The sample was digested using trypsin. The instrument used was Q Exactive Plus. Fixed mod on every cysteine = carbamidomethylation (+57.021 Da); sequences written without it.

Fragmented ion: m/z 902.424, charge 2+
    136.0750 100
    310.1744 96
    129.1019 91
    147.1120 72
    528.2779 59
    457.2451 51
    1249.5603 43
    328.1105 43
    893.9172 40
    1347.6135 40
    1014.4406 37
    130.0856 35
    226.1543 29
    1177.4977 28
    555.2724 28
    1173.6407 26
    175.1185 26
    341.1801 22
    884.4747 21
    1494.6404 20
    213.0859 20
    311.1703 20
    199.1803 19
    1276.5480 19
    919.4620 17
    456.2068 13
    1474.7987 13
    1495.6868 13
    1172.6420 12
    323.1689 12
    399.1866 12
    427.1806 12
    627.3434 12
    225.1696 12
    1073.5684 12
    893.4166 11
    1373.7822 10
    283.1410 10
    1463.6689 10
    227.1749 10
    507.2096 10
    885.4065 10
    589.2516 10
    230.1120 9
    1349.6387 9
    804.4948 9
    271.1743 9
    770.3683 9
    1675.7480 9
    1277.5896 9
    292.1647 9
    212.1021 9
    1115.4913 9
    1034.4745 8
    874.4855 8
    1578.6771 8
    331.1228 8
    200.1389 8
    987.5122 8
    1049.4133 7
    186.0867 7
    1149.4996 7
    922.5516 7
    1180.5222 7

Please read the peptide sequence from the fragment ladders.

Neutral precursor mass: 1802.833 Da, from m/z 902.424 at charge 2+.

y-ion series, C-terminus onward, starting at 19.018 (water plus a proton):
y1 147.1120: +128.0942 = K
y2 310.1744: +163.0624 = Y
y3 457.2451: +147.0707 = F
y4 528.2779: +71.0328 = A
y5 627.3434: +99.0655 = V
y7 919.4620: +292.1186 = a gap that could be E + Y
y8 1034.4745: +115.0125 = D
y10 1249.5603: +215.0858 = a gap that could be N + T, or Q + S
y12 1463.6689: +214.1086 = a gap that could be D + V
y13 1578.6771: +115.0082 = D
y14 1675.7480: +97.0709 = P
Delta mass, final y ion to intact peptide (MH+): 128.09 = K

Series: b; read from: N-terminus; start: a proton (1.007):
b2 226.1543: +225.1470 = a gap that could be K + P
b3 341.1801: +115.0258 = D
b4 456.2068: +115.0267 = D
b5 555.2724: +99.0656 = V
b7 770.3683: +215.0959 = a gap that could be N + T, or Q + S
b8 885.4065: +115.0382 = D
b9 1014.4406: +129.0341 = E
b10 1177.4977: +163.0571 = Y
b11 1276.5480: +99.0503 = V

Sequence with mass gaps: KPDDV{215.0959}DEYVAFYK.

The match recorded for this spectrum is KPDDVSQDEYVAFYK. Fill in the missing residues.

SQ weighs 215.091, for the gap of 215.0959.
Total: 1802.836 Da calculated, 1802.833 Da from the precursor.

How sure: confident
Peak assignments: 147.1120 -> y1, 310.1744 -> y2, 457.2451 -> y3, 528.2779 -> y4, 627.3434 -> y5, 919.4620 -> y7, 1034.4745 -> y8, 1249.5603 -> y10, 1463.6689 -> y12, 1578.6771 -> y13, 1675.7480 -> y14, 226.1543 -> b2, 341.1801 -> b3, 456.2068 -> b4, 555.2724 -> b5, 770.3683 -> b7, 885.4065 -> b8, 1014.4406 -> b9, 1177.4977 -> b10, 589.2516 -> b10²⁺, 1276.5480 -> b11, 1347.6135 -> b12, 129.1019 -> y1-H2O, 130.0856 -> y1-NH3, 292.1647 -> y2-H2O, 323.1689 -> b3-H2O, 1149.4996 -> a10, 893.4166 -> p-H2O²⁺, 893.9172 -> p-NH3²⁺, 213.0859 -> internal PD, 328.1105 -> internal PDD, 331.1228 -> internal SQD, 427.1806 -> internal PDDV, 507.2096 -> internal DEYV, 136.0750 -> Y immonium